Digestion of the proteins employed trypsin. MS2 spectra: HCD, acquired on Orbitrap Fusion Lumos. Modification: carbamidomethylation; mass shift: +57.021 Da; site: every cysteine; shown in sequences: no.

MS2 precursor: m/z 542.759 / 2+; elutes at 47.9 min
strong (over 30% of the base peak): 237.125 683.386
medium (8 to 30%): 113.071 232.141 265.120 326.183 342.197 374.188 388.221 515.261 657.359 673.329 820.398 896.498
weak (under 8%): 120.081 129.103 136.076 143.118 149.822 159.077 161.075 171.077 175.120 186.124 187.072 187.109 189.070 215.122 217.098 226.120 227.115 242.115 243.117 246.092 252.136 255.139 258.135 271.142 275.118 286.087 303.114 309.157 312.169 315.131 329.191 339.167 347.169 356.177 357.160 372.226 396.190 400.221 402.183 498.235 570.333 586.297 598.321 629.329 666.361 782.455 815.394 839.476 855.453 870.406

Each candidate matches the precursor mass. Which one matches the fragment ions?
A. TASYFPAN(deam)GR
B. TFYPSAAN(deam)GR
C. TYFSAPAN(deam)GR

The answer is C, TYFSAPAN(deam)GR. Matching the b and y ions to the spectrum gives 5 for A, 4 for B and 9 for C.

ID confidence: very high
What each peak is:
* 120.08 = F immonium
* 136.08 = Y immonium
* 175.12 = y1
* 232.14 = y2
* 237.13 = a2
* 258.14 = y5^2
* 265.12 = b2
* 347.17 = y3
* 498.24 = y5-NH3
* 515.26 = y5
* 586.30 = y6
* 673.33 = y7
* 820.40 = y8